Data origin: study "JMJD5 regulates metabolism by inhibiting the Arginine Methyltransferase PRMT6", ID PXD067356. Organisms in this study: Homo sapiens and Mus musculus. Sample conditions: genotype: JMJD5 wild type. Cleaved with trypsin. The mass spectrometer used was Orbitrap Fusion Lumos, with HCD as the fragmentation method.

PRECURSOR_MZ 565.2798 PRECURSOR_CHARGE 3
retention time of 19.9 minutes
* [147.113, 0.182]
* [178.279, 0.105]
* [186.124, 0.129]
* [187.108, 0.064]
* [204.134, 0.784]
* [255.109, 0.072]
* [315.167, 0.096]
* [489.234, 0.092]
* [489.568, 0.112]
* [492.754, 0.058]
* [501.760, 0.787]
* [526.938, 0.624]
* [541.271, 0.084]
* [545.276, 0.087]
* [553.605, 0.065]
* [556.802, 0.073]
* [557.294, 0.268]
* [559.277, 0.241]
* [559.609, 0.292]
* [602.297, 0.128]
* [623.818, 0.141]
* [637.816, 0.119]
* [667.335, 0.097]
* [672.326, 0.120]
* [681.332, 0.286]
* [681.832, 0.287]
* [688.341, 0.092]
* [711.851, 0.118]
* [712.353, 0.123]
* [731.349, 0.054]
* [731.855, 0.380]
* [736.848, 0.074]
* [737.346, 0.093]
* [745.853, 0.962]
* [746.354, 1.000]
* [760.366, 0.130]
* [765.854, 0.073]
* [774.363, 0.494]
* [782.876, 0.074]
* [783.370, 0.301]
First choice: DRGVTRFQENASEGK, probability 99%
PTMs: none; Molecular formula: C69H112N24O26; Theoretical neutral mass: 1692.8180 Da; Precursor mass error: -0.2 ppm; Intensity explained: 69%; Bonds covered: 8 of 14; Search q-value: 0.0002; Source protein: RNA-binding protein 6 (RBM6, P78332); Protein positions: 857-871; Taxon: Homo sapiens; Measured neutral mass: 1692.818 Da
Assignments:
ion	m/z
y1	147.113
y2-H2O	186.124
y2-NH3	187.108
y2	204.134
b2-NH3	255.109
y3-H2O	315.167
y14+++	526.938
b9++	545.276
parent-H2O+++	559.277
parent-NH3+++	559.609
b10++	602.297
b11++	637.816
b12-H2O++	672.326
b12++	681.332
b12++ M+1	681.832
y13++	711.851
y13++ M+1	712.353
b13-H2O++	736.848
b13-NH3++	737.346
b13++	745.853
b13++ M+1	746.354
b14-NH3++	765.854
b14++	774.363